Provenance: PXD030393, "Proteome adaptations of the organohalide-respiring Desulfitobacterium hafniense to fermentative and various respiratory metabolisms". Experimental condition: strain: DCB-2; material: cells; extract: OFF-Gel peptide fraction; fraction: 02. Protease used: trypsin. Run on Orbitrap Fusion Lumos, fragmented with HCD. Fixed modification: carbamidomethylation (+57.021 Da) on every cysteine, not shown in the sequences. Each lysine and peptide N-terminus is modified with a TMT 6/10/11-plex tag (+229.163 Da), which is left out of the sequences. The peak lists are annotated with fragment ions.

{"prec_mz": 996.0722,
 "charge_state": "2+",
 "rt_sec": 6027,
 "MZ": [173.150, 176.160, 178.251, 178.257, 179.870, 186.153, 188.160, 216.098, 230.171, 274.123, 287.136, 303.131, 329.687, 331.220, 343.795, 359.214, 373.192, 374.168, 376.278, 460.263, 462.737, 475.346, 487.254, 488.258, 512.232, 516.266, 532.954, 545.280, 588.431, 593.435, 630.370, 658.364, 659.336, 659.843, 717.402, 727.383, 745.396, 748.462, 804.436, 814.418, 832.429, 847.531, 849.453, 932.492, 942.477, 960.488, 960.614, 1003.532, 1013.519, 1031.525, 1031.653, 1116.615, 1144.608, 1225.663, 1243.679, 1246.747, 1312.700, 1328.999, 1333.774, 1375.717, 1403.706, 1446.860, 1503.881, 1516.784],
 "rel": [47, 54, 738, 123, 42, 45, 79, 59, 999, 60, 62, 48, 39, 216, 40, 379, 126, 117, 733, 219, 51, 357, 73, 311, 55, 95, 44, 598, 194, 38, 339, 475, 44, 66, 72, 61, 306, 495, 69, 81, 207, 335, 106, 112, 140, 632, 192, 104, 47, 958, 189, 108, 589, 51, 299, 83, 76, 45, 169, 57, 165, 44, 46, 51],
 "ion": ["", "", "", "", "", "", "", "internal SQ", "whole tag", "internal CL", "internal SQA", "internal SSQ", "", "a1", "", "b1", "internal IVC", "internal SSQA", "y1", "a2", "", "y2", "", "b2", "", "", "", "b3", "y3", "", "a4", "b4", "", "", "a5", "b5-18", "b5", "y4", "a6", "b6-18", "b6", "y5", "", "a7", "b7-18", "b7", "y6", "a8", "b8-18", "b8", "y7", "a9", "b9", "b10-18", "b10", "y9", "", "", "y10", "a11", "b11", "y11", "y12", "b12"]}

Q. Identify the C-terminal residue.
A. Lysine [K].

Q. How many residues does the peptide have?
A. The peptide is 14 residues long.

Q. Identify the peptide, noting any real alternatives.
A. EEGISSQAIVCLVK
Confidence: 99%
Other candidates: -

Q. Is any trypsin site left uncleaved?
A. No.

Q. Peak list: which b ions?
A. b1, b2, b3, b4, b5, b6, b7, b8, b9, b10, b11 and b12.